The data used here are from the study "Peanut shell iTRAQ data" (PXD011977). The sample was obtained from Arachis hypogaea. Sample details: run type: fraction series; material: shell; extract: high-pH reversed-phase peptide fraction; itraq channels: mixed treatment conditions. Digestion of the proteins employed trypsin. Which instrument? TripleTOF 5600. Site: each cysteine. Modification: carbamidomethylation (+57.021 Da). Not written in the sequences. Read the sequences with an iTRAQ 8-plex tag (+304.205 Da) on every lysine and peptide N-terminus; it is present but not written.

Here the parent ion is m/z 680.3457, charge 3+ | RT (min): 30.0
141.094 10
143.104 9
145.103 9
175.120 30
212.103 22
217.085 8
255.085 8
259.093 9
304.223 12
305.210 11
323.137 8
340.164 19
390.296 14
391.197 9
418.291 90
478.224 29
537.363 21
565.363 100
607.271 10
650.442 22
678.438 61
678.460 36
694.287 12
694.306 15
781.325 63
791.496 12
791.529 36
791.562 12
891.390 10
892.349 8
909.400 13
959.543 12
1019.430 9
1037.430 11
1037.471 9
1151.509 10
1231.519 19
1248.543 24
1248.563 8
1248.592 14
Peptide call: LFILPNQQSSESSER
Match probability: 0.99
Mods: only the fixed ones
Elemental formula: C81[13C]7H143N24[15N]O30
Error: -23.8 ppm
Matched intensity: 73%
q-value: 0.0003
Order not shown by the fragments: S13-E14
Annotation:
141.094 10 ?
143.104 9 ?
145.103 9 ?
175.120 30 y1
212.103 22 PN internal
217.085 8 ?
255.085 8 ?
259.093 9 ?
304.223 12 ?
305.210 11 ?
323.137 8 ?
340.164 19 PNQ internal
390.296 14 a1
391.197 9 y3
418.291 90 b1
478.224 29 y4
537.363 21 a2
565.363 100 b2
607.271 10 y5
650.442 22 a3
678.438 61 ?
678.460 36 b3
694.287 12 ?
694.306 15 y6
781.325 63 y7
791.496 12 ?
791.529 36 b4
791.562 12 ?
891.390 10 y8-H2O
892.349 8 y8-NH3
909.400 13 y8
959.543 12 ?
1019.430 9 y9-H2O
1037.430 11 y9
1037.471 9 ?
1151.509 10 y10
1231.519 19 y11-NH3
1248.543 24 y11
1248.563 8 ?
1248.592 14 ?